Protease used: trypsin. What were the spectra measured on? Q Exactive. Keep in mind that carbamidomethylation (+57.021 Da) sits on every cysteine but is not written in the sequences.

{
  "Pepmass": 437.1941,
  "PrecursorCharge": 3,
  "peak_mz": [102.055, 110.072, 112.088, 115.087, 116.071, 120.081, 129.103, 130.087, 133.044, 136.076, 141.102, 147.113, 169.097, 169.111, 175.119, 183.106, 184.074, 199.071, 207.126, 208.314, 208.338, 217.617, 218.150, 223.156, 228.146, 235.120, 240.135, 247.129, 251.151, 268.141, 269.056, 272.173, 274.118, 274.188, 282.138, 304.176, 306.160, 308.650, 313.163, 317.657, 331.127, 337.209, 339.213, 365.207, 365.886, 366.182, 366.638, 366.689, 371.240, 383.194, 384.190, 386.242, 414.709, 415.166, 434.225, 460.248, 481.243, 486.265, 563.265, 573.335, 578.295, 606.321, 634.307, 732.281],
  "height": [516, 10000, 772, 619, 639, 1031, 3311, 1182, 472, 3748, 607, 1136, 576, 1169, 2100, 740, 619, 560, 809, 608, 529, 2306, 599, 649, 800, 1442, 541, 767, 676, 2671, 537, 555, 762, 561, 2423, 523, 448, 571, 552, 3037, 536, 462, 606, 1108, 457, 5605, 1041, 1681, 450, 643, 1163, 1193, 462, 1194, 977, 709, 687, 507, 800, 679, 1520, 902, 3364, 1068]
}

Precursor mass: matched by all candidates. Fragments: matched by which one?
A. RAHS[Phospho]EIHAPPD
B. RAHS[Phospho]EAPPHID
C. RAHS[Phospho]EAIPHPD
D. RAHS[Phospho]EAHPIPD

B
b and y ions matched: 4 for A, 11 for B, 7 for C and 7 for D.

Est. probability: 0.99
What each peak is: immonium E (102.055); immonium H (110.072); immonium R-NH3 (112.088); internal AP-CO (141.102); internal AP (169.097); b_3++ (183.106); internal PH-CO (207.126); b_4-H3PO4++ (217.617); internal HI-CO (223.156); b_2 (228.146); internal PH (235.120); y_2 (247.129); internal HI (251.151); b_5-H3PO4++ (282.138); b_6-H3PO4++ (317.657); b_5++ (331.127); a_3 (337.209); b_3 (365.207); y_3-H2O (366.182); b_6++ (366.638); y_3 (384.190); b_8-H3PO4++ (414.709); b_7++ (415.166); b_4-H3PO4 (434.225); y_4 (481.243); b_5-H3PO4 (563.265); y_5 (578.295); b_6-H3PO4 (634.307); b_6 (732.281)